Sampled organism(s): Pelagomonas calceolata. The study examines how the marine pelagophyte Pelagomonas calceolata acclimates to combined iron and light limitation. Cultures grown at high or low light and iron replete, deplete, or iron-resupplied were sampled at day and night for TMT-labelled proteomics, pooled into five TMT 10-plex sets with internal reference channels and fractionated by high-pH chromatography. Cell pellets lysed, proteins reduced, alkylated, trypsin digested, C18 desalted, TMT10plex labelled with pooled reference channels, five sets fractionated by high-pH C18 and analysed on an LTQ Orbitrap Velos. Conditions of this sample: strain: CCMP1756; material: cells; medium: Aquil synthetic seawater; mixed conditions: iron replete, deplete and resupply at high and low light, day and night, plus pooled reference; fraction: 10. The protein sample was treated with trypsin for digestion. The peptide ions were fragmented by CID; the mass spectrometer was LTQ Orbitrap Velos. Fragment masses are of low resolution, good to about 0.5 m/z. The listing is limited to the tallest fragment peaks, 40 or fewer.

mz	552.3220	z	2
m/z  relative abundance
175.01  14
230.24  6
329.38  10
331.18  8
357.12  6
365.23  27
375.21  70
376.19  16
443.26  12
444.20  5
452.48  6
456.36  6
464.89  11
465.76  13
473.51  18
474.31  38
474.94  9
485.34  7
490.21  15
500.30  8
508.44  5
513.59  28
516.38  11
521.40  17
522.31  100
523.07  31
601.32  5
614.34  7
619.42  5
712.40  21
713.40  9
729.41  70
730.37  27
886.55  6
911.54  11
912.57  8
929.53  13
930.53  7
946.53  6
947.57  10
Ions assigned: 175.01 -> y1, 375.21 -> y3, 490.21 -> y4, 619.42 -> y5, 329.38 -> b1, 485.34 -> b2, 614.34 -> b3, 729.41 -> b4, 365.23 -> b4 2+, 929.53 -> b6, 357.12 -> y3-H2O, 601.32 -> y5-H2O, 712.40 -> b4-NH3, 911.54 -> b6-H2O, 376.19 -> y3 isotope, 713.40 -> b4-NH3 isotope, 730.37 -> b4 isotope, 930.53 -> b6 isotope
Suggested sequence: (+229.16)-VREDVTR (almost certain)
PTMs: a TMT 6/10/11-plex tag on the N-terminus | Formula: C43[13C]4H83N14[15N]O15 | Calculated monoisotopic mass: 1102.6298 Da | Intensity explained: 48% | Bond coverage: 5 of 6 | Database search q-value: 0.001 | From protein: Uncharacterized protein (PECAL_6P08080, A0A8J2SZV9) | Location: 154-160 | Organism: Pelagomonas calceolata | Precursor neutral mass: 1102.629 Da | Order not fixed by the main ion series: V5-T6